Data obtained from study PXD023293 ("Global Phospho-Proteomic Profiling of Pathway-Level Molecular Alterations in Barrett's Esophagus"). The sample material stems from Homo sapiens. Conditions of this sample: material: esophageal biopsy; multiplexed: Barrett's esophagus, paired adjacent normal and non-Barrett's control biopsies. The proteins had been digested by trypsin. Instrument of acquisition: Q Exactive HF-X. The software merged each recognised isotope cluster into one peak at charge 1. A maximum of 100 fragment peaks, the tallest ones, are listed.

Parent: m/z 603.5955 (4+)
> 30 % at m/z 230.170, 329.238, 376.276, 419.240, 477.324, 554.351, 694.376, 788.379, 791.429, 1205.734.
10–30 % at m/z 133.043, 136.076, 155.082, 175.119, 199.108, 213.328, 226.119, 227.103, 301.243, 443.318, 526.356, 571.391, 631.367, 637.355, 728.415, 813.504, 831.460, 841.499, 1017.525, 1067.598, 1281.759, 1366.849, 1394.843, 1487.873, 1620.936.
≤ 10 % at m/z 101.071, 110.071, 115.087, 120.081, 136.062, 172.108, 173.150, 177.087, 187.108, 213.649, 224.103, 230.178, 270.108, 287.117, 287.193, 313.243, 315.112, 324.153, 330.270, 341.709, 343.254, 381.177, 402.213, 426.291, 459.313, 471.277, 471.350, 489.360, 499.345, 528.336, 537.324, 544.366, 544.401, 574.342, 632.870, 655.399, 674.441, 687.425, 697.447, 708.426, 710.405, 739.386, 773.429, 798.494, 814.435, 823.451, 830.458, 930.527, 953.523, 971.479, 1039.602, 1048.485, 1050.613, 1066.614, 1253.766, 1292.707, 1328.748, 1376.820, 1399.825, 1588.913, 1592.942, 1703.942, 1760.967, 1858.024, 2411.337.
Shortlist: {"[+229.1629]-VPQPGN[+0.9840]TK[+229.1629]IPEPGC[+57.0215]TK[+229.1629]": "99%"}
Modified residues: a TMT 6/10/11-plex tag on the N-terminus, deamidation on N6, a TMT 6/10/11-plex tag on K8, carbamidomethylation on C14 and a TMT 6/10/11-plex tag on K16
Calculated monoisotopic mass: 2410.3499 Da
Error: +1.3 ppm
Bonds covered: 14 of 15
From protein: Small proline-rich protein 3 (SPRR3, Q9UBC9)
Residues: 45-60
Stretches of unproven order: P10-E11
Ions assigned: 791.429: y5 | 329.238: b1 | 230.170: tag ion | 554.351: b3 | 376.276: y1 | 477.324: y2 | 694.376: y4 | 301.243: a1 | 637.355: y3 | 1281.759: b8 | 227.103: int. PE | 155.082: int. PG | 1620.936: b11 | 728.415: int. PGN[+0.9840]TK[+229.1629] | 1017.525: y7 | 841.499: int. PGN[+0.9840]TK[+229.1629]I | 1394.843: b9 | 526.356: a3 | 1366.849: a9 | 226.119: int. PQ | 199.108: int. PE-CO | 133.043: imm(C(cam)) | 1487.873: y9 | 631.367: int. GN[+0.9840]TK[+229.1629] | 632.870: b8-NH3^2 | 1592.942: a11 | 315.112: int. PGC[+57.0215] | 1588.913: y10 | 459.313: y2-H2O | 1858.024: y13 | 1703.942: y11 | 1376.820: b9-H2O | 426.291: b2 | 823.451: b6 | 574.342: int. N[+0.9840]TK[+229.1629] | 687.425: int. N[+0.9840]TK[+229.1629]I | 1760.967: y12 | 537.324: b3-NH3 | 1253.766: a8 | 471.350: int. K[+229.1629]I | 381.177: int. PEPG | 101.071: imm(Q) | 270.108: int. PGN[+0.9840] | 697.447: int. K[+229.1629]IPE | 708.426: b5